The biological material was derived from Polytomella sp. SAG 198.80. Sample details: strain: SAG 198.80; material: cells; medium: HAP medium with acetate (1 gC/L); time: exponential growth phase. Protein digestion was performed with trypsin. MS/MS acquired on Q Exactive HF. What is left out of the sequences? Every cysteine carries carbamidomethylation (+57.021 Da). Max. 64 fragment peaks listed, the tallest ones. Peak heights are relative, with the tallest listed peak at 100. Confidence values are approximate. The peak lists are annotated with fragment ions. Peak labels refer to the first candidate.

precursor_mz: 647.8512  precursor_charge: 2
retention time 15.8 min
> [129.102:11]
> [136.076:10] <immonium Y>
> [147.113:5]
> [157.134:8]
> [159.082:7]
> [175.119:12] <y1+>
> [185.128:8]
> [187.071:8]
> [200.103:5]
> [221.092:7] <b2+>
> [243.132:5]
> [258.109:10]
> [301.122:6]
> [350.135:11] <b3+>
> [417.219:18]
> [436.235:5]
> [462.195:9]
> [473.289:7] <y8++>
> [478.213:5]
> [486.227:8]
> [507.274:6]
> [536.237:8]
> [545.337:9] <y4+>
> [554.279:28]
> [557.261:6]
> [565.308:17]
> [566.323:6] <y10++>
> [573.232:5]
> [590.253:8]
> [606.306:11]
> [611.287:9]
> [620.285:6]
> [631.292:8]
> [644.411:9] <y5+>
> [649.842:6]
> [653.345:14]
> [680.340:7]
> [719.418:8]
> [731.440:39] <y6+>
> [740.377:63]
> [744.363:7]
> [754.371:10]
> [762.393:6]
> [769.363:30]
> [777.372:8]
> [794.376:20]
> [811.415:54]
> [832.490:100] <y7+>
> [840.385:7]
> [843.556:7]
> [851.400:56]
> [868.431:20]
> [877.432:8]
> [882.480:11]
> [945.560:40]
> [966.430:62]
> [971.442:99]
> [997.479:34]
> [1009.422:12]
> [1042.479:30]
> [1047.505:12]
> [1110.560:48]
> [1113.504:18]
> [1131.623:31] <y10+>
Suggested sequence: YGEITSVKIER
Match probability: 99%
Mods: none
Chemical formula: C57H95N15O19
Calculated monoisotopic mass: 1293.6929 Da
Error: -3.9 ppm
Explained intensity: 21%
Bonds covered: 8 of 10
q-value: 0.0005
Precursor neutral mass: 1293.688 Da
Order not fixed by the main ion series: K8-E10